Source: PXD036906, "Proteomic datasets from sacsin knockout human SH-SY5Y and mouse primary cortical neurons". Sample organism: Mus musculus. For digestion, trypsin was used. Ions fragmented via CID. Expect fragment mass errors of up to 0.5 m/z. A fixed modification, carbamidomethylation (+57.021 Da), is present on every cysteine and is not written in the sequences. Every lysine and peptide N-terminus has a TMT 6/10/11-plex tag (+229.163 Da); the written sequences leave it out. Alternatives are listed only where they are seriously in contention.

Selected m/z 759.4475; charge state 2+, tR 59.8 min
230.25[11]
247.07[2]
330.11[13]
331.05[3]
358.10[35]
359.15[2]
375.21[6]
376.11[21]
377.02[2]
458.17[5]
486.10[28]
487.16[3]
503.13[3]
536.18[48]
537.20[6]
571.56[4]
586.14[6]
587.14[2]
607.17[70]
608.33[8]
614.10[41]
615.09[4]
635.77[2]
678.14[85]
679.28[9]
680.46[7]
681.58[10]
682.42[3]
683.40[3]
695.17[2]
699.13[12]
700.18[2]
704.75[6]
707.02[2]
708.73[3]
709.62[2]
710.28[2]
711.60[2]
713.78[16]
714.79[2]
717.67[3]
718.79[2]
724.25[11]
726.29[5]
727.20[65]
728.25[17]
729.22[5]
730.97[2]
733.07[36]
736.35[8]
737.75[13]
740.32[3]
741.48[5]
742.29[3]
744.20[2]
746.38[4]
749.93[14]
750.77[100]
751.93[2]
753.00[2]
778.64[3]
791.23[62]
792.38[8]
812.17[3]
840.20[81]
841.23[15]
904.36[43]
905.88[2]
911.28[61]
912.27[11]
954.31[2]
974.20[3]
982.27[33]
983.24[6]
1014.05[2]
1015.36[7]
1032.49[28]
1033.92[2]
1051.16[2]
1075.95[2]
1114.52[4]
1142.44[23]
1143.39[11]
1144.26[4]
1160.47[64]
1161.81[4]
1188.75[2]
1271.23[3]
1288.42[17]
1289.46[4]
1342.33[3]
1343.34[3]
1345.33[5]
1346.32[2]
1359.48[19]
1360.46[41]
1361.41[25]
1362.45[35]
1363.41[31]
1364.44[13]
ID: QQQLLAACK 0.99
Chemical formula: C60[13C]8H118N16[15N]2O18S
Theoretical neutral mass: 1516.8801 Da
Error: +0.2 ppm
Cleavages seen: 8 of 8
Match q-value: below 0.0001
Taxon: Mus musculus
Neutral mass: 1516.880 Da
Residues whose order the peaks leave open: none
Assignments:
376.11	y1
536.18	y2
607.17	y3
678.14	y4
791.23	y5
904.36	y6
1032.49	y7
1160.47	y8
358.10	b1
486.10	b2
614.10	b3
727.20	b4
840.20	b5
911.28	b6
982.27	b7
1142.44	b8
1015.36	y7-NH3
710.28	b4-NH3
330.11	a1
458.17	a2
586.14	a3
1114.52	a8
377.02	y1 iso1
487.16	b2 iso1
537.20	y2 iso1
608.33	y3 iso1
615.09	b3 iso1
679.28	y4 iso1
728.25	b4 iso1
792.38	y5 iso1
841.23	b5 iso1
912.27	b6 iso1
983.24	b7 iso1
1143.39	b8 iso1